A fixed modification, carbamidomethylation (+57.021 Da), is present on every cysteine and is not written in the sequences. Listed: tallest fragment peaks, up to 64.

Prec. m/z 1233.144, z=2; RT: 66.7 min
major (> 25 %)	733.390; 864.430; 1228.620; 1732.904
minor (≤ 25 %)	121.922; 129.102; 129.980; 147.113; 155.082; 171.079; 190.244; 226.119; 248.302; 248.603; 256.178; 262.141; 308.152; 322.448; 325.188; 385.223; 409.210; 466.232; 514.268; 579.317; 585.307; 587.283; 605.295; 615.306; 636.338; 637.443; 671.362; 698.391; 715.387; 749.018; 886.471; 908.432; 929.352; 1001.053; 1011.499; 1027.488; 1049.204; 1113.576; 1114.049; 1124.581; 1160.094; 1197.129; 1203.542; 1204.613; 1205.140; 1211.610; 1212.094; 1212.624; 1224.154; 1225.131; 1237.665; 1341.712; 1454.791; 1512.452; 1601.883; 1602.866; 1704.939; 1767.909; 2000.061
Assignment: VREEALSTGGLDLIFMPGLGFDK, 99%
Chemical formula: C111H177N27O34S
Calculated monoisotopic mass: 2464.2672 Da
Bonds covered: 18 of 22
From protein: 5-formyltetrahydrofolate cyclo-ligase (MTHFS, P49914)
Location: 119-141
Protein's organism: Homo sapiens
Fragment ions:
y7	733.390
b16	1732.904
b12	1228.620
y8	864.430
y9	1011.499
y11	1237.665
b14	1454.791
b22++	1160.094
precursor-H2O++	1224.154
b15	1601.883
y4	466.232
int. PGLGFD	587.283
b13	1341.712
b11	1113.576
b6	698.391
y7-H2O	715.387
y2	262.141
y3	409.210
b12-NH3 isotope	1212.624
y10	1124.581
b19	2000.061
y6	636.338
b4	514.268
b12-NH3	1211.610
b13++	671.362
y17	1767.909
b8	886.471
b5	585.307
b3	385.223
y1	147.113
int. PGLG	325.188
y5	579.317
b2	256.178
int. PG	155.082
y1-H2O	129.102

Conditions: The sample under study is from Homo sapiens. Fragmentation was done with HCD.